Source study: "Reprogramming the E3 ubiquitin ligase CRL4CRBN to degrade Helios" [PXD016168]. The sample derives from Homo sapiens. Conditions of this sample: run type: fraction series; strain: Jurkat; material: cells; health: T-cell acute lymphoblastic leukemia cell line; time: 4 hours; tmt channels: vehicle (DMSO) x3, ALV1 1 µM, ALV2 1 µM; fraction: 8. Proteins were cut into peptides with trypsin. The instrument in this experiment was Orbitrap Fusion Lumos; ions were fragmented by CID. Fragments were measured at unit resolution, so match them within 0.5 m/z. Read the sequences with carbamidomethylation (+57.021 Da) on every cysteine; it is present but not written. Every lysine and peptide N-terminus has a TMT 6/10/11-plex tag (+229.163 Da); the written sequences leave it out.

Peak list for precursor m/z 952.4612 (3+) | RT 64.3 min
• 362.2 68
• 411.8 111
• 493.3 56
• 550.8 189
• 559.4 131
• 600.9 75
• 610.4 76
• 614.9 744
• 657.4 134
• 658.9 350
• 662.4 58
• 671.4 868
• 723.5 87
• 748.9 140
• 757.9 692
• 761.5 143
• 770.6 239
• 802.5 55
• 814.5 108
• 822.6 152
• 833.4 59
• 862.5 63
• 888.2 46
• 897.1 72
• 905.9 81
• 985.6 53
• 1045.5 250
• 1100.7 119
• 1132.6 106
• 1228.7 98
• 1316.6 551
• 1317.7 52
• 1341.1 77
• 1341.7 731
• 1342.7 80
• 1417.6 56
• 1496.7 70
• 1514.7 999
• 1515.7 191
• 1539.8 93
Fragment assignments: 833.4 = y7+; 1045.5 = y9+ +PD; 1132.6 = y10+ +S; 1316.6 = y12+ +PS; 658.9 = y12++; 1417.6 = y13+ +T; 1514.7 = y14+ +P; 757.9 = y14++; 814.5 = y15++ +L; 610.4 = b4+; 723.5 = b5+ +I; 362.2 = b5++; 822.6 = b6+ +V; 411.8 = b6++; 985.6 = b7+ +Y; 493.3 = b7++; 1100.7 = b8+ +D; 550.8 = b8++; 1228.7 = b9+ +Q; 614.9 = b9++; 1341.7 = b10+ +L; 671.4 = b10++; 1539.8 = b12+ +PT; 770.6 = b12++; 862.5 = b14++ +PS; 905.9 = b15++ +S; 1341.1 = b23++; 1496.7 = y14-H2O+; 748.9 = y14-H2O++; 761.5 = b12-H2O++; 897.1 = b15-H2O++; 1317.7 = y12+ iso1; 1342.7 = b10+ iso1; 1515.7 = y14+ iso1
Candidate sequences:
1. EGGHIVYDQLPTPSSPDESENQAR (confidence 99%)
PTMs: only the fixed ones; Bond coverage: 13 of 23; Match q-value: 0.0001; From protein: Arginase-2, mitochondrial (ARG2, P78540); Residues: 328-351; Species: Homo sapiens; Observed mass: 2854.362 Da; Residues the ladder does not order: E1-H4, P13-S14, P16-D17, E18-A23